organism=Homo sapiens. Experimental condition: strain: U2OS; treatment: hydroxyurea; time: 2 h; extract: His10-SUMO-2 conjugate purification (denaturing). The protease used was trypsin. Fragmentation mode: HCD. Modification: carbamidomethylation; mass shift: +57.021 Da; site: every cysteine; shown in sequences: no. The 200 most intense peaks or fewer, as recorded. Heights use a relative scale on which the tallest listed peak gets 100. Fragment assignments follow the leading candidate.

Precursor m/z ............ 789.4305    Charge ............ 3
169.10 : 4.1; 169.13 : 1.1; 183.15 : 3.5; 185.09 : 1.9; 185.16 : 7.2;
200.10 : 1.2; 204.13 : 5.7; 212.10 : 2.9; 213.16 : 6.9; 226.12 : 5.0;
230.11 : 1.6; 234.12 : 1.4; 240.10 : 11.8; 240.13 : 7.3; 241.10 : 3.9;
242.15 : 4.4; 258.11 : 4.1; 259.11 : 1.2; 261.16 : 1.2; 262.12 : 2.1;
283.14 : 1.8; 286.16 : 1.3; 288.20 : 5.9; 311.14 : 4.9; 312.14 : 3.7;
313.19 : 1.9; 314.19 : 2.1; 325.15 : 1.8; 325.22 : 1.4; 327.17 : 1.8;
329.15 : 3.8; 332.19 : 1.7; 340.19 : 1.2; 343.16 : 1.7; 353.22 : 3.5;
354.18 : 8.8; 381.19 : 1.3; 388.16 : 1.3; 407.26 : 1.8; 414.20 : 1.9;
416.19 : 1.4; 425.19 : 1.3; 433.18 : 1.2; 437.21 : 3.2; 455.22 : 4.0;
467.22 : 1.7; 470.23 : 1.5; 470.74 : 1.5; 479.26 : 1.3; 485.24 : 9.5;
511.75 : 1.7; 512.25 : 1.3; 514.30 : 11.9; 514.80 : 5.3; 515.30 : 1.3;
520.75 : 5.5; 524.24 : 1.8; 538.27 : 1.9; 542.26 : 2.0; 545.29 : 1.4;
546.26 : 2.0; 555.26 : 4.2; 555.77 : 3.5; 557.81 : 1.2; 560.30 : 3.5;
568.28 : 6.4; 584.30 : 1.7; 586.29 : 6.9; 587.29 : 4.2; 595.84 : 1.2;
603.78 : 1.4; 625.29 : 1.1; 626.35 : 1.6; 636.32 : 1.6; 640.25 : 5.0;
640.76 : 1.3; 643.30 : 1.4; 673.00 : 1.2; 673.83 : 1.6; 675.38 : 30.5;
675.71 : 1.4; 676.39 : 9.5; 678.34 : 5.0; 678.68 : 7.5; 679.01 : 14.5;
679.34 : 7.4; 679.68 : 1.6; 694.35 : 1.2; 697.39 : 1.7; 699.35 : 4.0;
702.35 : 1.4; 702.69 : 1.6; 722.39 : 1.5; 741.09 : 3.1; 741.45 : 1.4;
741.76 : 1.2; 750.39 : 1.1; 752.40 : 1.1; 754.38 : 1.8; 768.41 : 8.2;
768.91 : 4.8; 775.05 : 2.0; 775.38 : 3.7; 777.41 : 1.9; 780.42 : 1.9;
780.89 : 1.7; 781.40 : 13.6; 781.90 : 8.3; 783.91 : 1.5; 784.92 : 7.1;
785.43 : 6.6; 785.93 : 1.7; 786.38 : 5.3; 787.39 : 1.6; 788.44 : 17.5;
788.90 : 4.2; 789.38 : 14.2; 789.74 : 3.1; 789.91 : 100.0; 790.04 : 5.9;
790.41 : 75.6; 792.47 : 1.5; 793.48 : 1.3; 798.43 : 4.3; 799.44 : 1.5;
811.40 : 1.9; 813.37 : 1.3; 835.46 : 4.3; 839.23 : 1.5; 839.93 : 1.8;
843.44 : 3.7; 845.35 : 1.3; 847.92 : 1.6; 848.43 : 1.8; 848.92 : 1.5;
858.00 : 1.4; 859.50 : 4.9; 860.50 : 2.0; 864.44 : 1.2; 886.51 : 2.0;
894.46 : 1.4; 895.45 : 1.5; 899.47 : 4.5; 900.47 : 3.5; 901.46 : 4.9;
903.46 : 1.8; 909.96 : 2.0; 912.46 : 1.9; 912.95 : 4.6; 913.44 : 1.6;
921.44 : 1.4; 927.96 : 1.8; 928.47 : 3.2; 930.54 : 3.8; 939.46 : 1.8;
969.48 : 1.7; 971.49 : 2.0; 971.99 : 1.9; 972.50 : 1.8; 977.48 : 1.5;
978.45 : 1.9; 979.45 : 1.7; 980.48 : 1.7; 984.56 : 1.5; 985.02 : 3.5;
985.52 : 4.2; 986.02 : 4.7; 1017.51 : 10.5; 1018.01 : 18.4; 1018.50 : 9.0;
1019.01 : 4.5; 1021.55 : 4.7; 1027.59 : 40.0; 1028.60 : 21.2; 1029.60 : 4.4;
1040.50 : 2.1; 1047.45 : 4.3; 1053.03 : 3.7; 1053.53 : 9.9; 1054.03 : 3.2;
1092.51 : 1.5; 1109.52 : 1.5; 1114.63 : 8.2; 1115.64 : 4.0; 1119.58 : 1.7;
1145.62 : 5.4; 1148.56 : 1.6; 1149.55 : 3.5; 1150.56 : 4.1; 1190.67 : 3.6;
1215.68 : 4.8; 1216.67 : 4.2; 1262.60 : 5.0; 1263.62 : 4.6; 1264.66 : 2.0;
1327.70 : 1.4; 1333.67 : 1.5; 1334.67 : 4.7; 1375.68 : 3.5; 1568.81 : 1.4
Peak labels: 332.19 [y3] | 479.26 [y4] | 240.13 [y4++] | 675.38 [y6] | 859.50 [y8] | 930.54 [y9] | 1027.59 [y10] | 514.30 [y10++] | 1114.63 [y11] | 557.81 [y11++] | 1215.68 [y12] | 784.92 [y15++] | 835.46 [y16++] | 213.16 [b2] | 626.35 [b7] | 697.39 [b8] | 798.43 [b9] | 780.42 [b9-H2O] | 185.16 [a2] | 212.10 [internal SAA-H2O] | 230.11 [internal SAA] | 327.17 [internal TPQ] | 343.16 [internal PSSA] | 353.22 [internal PAAL] | 354.18 [internal PQQ] | 414.20 [internal QTSP] | 455.22 [internal TPQQ] | 485.24 [internal PSSAAA] | 542.26 [internal PQQTS] | 514.80 [y10++ 13C] | 515.30 [y10++ 13C2] | 676.39 [y6 13C] | 785.43 [y15++ 13C] | 785.93 [y15++ 13C2] | 799.44 [b9 13C] | 860.50 [y8 13C] | 1028.60 [y10 13C] | 1029.60 [y10 13C2] | 1115.64 [y11 13C]
Candidate: VLPSSAAATPQQTSPAALPVFNAK
How sure: good
Could also be: -
Chemical formula: C106H172N28O33
Calculated mass: 2365.2642 Da
Mass error: +2.3 ppm
Explained intensity: 26%
From protein: Enhancer of polycomb homolog 1 (EPC1, Q9H2F5)
Location: 344-367
Observed mass: 2365.270 Da
Order not shown by the fragments: V1-L2, P3-A7, P10-Q12, A17-L18, P19-V20, N22-K24